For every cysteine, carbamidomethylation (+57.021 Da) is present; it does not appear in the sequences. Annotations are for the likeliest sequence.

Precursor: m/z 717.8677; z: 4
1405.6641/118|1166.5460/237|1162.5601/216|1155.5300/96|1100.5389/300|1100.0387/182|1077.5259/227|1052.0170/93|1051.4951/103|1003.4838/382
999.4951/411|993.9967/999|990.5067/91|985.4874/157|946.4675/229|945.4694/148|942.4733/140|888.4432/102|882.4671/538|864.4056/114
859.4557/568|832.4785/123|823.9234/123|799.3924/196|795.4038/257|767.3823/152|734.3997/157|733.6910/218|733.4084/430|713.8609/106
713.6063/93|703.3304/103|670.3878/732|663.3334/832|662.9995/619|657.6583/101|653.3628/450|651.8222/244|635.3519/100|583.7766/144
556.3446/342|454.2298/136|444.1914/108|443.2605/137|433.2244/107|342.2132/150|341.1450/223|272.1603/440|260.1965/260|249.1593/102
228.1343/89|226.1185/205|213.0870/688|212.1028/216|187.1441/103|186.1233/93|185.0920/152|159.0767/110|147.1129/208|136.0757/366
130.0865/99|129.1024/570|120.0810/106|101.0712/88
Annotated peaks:
147.1129 y1 +K
260.1965 y2 +L
733.4084 y6
832.4785 y7 +V
1405.6641 y11
703.3304 y11++
767.3823 y12++ +K
823.9234 y13++ +I
888.4432 y14++ +E
945.4694 y15++ +N
993.9967 y16++ +P
662.9995 y16+++
1100.0387 y18++ +PD
733.6910 y18+++
342.2132 b3 +KNV
443.2605 b4 +T
556.3446 b5 +L
670.3878 b6 +N
882.4671 b8 +PD
129.1024 y1-H2O
130.0865 y1-NH3
985.4874 y16-NH3++
226.1185 b2-NH3
653.3628 b6-NH3
433.2244 b8-NH3++
713.6063 prec-NH3++++
185.0920 internal PD-CO
212.1028 internal NP
213.0870 internal PD
228.1343 internal LN
341.1450 internal PNE
454.2298 internal PNEI
136.0757 immonium Y
663.3334 y16+++ iso1
713.8609 prec-NH3++++ iso1
1100.5389 y18++ iso1
Best candidate: KNVTLNPDPNEIKSYCYVSKEELK - 99%
Molecular formula: C126H202N32O42S
Intensity explained: 67%
Cleavages seen: 14 of 23
Source protein: Isopentenyl-diphosphate Delta-isomerase 1 (IDI1, Q13907)
Organism: Homo sapiens
Observed mass: 2867.442 Da
Order not shown by the fragments: K1-V3, P7-D8, S14-Y17, S19-E22

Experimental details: Sample source (organism): Homo sapiens. Experimental condition: extract: whole proteome; method: triplex SILAC (light/medium/heavy), basic reversed-phase fractionation, Q Exactive; silac mix: light DMSO, medium lenalidomide 1 uM, heavy lenalidomide 10 uM; fraction: 03. Proteins were cut into peptides with trypsin. Ion dissociation was performed by HCD.